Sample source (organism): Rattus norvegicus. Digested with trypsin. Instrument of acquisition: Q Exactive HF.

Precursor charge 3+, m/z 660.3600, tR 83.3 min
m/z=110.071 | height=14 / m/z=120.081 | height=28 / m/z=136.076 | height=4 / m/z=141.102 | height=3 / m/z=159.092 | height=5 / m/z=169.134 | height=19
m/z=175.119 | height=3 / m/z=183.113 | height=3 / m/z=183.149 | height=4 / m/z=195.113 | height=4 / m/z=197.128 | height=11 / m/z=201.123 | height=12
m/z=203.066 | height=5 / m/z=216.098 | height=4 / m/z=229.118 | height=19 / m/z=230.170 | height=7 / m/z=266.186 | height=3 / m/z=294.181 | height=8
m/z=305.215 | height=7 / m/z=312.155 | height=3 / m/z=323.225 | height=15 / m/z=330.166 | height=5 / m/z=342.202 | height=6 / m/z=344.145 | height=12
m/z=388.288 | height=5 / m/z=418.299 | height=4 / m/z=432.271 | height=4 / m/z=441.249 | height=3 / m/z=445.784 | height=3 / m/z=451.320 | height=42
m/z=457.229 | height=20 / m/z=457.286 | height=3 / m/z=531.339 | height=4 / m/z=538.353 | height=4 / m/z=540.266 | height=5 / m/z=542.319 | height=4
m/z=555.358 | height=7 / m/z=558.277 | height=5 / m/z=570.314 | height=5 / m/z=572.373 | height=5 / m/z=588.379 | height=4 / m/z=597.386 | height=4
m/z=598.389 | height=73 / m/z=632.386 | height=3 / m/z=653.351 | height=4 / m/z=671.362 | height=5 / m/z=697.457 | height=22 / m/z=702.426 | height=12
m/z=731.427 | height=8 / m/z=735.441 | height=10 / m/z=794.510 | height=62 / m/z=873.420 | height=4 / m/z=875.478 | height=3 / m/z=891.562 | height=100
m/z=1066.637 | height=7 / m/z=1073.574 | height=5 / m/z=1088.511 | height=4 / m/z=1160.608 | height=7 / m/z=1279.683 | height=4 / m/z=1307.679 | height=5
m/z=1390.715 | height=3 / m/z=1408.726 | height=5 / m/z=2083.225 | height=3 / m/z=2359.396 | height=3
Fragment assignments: 451.32 [y1], 598.39 [y2], 697.46 [y3], 794.51 [y4], 891.56 [y5], 229.12 [b2], 342.20 [b3], 457.23 [b4], 570.31 [b5], 671.36 [b6], 873.42 [b8], 1088.51 [b10], 653.35 [b6-H2O], 201.12 [a2], 542.32 [a5], 169.13 [int. PV-CO], 195.11 [int. PP], 197.13 [int. PV], 203.07 [int. SD], 216.10 [int. SQ], 294.18 [int. PPV], 312.16 [int. DLT-H2O], 330.17 [int. DLT], 344.15 [int. DLD], 441.25 [int. PPVF], 120.08 [immonium F], 305.22 [intact tag]
Best candidate: LDLDLTSDSQPPVFK[TMTpro]
Confidence: 0.99
Other possibilities: nothing close
PTMs: a TMTpro tag on K15
Formula: C83[13C]7H144N18[15N]2O29
Theoretical neutral mass: 1978.0584 Da
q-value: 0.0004
Precursor neutral mass: 1978.058 Da
Residues the ladder does not order: L1-D2, S7-D8, S9-Q10